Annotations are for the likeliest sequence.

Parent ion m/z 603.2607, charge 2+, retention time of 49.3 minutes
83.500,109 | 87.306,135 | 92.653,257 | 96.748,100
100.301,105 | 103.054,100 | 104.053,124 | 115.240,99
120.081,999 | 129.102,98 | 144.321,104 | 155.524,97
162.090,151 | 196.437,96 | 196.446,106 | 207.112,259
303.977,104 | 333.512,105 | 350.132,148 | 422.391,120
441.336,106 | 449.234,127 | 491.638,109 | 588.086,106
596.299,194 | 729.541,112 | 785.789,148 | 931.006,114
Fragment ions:
* 449.234 = y4
* 596.299 = y5
* 350.132 = b3
* 129.102 = y1-H2O
* 207.112 = a2
* 104.053 = immonium M
* 120.081 = immonium F
ID: FSDMEFSNTK [90%]
Modifications: none
Chemical formula: C52H76N12O19S
Monoisotopic mass: 1204.5070 Da
Precursor mass error: -0.2 ppm
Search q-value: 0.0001
Protein: Periplakin (PPL, A0A671V0I1)
Protein positions: 1546-1555

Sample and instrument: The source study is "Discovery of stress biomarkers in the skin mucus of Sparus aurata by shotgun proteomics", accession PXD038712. Derived from Sparus aurata. Sample details: material: skin mucus; treatment: hypoxia. Peptides were produced with trypsin as the protease. The instrument in this experiment was Q Exactive.